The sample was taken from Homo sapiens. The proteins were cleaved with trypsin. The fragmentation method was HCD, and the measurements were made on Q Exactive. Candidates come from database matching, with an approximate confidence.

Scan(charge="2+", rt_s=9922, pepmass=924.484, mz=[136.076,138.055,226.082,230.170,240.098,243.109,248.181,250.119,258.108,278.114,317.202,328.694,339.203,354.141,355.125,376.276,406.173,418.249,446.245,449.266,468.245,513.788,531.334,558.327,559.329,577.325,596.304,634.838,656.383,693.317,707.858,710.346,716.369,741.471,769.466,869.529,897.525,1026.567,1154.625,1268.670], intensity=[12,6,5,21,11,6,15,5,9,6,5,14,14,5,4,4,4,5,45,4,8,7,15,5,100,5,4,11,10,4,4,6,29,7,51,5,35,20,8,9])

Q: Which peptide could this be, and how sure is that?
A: [+229.1629]-SEIPLQEQNYLAVD, near certain, 99%

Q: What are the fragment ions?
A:
559.329 b3
769.466 b5
446.245 b2
897.525 b6
230.170 cleaved tag
1026.567 b7
531.334 a3
339.203 internal PLQ
136.076 immonium Y
240.098 internal QE-H2O
656.383 b4
258.108 internal QE
1268.670 b9
1154.625 b8
468.245 internal PLQE
741.471 a5
278.114 internal NY
710.346 internal PLQEQN
243.109 internal QN
418.249 a2
250.119 internal NY-CO
317.202 b1
869.529 a6
596.304 internal PLQEQ
406.173 internal QNY

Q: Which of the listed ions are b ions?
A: b1, b2, b3, b4, b5, b6, b7, b8 and b9.